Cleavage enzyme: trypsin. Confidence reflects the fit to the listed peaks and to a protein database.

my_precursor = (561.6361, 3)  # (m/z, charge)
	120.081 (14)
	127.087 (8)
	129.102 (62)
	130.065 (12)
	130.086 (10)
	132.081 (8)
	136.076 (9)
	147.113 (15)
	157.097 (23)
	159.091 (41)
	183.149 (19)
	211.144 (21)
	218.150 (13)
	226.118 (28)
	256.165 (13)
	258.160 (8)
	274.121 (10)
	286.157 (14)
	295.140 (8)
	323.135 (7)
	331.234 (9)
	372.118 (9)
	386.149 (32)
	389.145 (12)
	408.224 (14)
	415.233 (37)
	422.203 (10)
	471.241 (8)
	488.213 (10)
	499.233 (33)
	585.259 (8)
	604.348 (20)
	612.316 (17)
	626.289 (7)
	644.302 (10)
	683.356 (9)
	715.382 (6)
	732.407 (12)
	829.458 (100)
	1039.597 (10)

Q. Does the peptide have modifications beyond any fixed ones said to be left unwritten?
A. Yes, it bears carbamidomethylation on C11.

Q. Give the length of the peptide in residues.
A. The peptide has 15 residues.

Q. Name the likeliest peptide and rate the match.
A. GVVWSDPLPQC(+57.02)IIAK
Conf.: 0.99

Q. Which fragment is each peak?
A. 147.113 = y1+ +K, 218.150 = y2+ +A, 331.234 = y3+ +I, 604.348 = y5+ +C(+57.02)I, 732.407 = y6+ +Q, 829.458 = y7+ +P, 415.233 = y7++, 1039.597 = y9+ +PL, 157.097 = b2+ +GV, 256.165 = b3+ +V, 644.302 = b6+ +WSD, 130.086 = y1-NH3+, 715.382 = y6-NH3+, 626.289 = b6-H2O+, 129.102 = a2+, 183.149 = internal PL-CO, 211.144 = internal PL, 226.118 = internal PQ, 258.160 = internal VW-CO, 274.121 = internal WS, 286.157 = internal VW, 386.149 = internal PQC(+57.02), 389.145 = internal WSD, 488.213 = internal VWSD, 499.233 = internal LPQC(+57.02), 612.316 = internal PQC(+57.02)II, 683.356 = internal PQC(+57.02)IIA, 159.091 = immonium W

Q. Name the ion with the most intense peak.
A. The signal at m/z 829.458 is annotated y7+: the last 7 residues (PQCIIAK), charge 1+.

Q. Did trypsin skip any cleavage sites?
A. None were missed.